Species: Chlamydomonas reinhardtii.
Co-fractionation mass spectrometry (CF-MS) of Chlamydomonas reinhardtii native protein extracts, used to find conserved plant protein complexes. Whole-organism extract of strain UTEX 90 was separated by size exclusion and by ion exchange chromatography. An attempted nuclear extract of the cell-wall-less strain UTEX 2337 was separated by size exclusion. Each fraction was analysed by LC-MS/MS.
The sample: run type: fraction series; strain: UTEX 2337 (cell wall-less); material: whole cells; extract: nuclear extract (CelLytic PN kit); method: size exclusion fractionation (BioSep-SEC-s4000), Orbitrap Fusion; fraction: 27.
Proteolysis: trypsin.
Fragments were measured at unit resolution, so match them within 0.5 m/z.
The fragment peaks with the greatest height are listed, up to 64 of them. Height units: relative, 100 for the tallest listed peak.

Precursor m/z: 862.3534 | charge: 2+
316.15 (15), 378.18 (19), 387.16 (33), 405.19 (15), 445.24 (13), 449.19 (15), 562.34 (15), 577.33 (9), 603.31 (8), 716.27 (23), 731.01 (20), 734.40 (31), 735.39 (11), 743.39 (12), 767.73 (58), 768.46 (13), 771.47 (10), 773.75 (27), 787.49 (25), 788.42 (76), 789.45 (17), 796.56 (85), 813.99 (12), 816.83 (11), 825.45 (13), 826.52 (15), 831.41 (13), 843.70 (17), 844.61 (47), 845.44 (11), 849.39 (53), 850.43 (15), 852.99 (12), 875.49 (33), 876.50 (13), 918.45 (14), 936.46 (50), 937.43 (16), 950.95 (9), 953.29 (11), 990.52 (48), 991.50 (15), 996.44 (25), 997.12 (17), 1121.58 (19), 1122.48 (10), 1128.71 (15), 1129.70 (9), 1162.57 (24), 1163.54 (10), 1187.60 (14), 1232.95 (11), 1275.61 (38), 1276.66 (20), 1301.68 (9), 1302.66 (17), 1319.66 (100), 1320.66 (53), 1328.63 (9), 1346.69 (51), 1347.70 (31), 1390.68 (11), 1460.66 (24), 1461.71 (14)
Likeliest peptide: DMSAPTMDSPELANMN (confidence 0.99)
Formula: C68H110N18O28S3
Theoretical neutral mass: 1722.6899 Da
Precursor error: +1.4 ppm
Matched intensity: 66%
Cleavages seen: 10 of 15
Protein match: Low-CO2 inducible protein LCIC (LciC, Q75NZ1)
Species: Chlamydomonas reinhardtii
Observed mass: 1722.692 Da
Order not shown by the fragments: D1-S3, P5-T6, P10-E11, M15-N16
Peaks accounted for: 378.18 = y3, 449.19 = y4, 562.34 = y5, 788.42 = y7, 875.49 = y8, 990.52 = y9, 1121.58 = y10, 1319.66 = y12, 1390.68 = y13, 405.19 = b4, 603.31 = b6, 734.40 = b7, 849.39 = b8, 936.46 = b9, 1162.57 = b11, 1275.61 = b12, 1346.69 = b13, 1460.66 = b14, 771.47 = y7-NH3, 1301.68 = y12-H2O, 1302.66 = y12-NH3, 316.15 = b3-H2O, 387.16 = b4-H2O, 716.27 = b7-H2O, 831.41 = b8-H2O, 918.45 = b9-H2O, 1328.63 = b13-H2O, 735.39 = b7 isotope, 789.45 = y7 isotope, 850.43 = b8 isotope, 876.50 = y8 isotope, 937.43 = b9 isotope, 991.50 = y9 isotope, 1122.48 = y10 isotope, 1163.54 = b11 isotope, 1276.66 = b12 isotope, 1320.66 = y12 isotope, 1347.70 = b13 isotope, 1461.71 = b14 isotope